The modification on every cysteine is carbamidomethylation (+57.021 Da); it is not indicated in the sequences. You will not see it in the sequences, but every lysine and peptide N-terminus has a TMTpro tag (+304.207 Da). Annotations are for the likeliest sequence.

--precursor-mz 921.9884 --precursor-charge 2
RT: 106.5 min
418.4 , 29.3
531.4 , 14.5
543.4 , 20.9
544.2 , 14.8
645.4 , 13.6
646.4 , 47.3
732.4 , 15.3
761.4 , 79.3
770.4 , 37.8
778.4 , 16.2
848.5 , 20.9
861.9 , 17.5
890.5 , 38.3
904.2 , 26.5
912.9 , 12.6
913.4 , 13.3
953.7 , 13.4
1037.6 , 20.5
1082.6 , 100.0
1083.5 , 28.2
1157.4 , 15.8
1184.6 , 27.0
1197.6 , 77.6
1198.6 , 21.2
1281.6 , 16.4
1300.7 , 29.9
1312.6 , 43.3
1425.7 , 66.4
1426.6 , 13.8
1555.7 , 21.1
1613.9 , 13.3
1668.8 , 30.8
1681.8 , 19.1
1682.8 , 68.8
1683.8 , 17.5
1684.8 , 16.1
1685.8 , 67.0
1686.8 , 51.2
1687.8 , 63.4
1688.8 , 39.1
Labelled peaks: {"y8": 1082.6, "b4": 761.4, "y9": 1197.6, "y11": 1425.7, "b3": 646.4, "y10": 1312.6, "b5": 890.5, "b11": 1668.8, "b1": 418.4, "y8 isotope": 1083.5, "b7": 1184.6, "y9 isotope": 1198.6, "b10": 1555.7, "b6": 1037.6, "b2": 531.4, "y11 isotope": 1426.6, "y7": 953.7, "p-18(2+)": 912.9}
Interpretation: LLDDEFFWNALR 99%
Calculated monoisotopic mass: 1841.9637 Da
Error: -0.8 ppm
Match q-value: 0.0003
Measured neutral mass: 1841.962 Da

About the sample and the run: Organism(s): Streptomyces formicae. Sample details: material: whole-cell biomass; medium: SFM agar; time: 5 days growth. Enzyme: trypsin. Fragmentation was carried out by CID, with Orbitrap Eclipse as the instrument. Fragment tolerance: 0.5 m/z.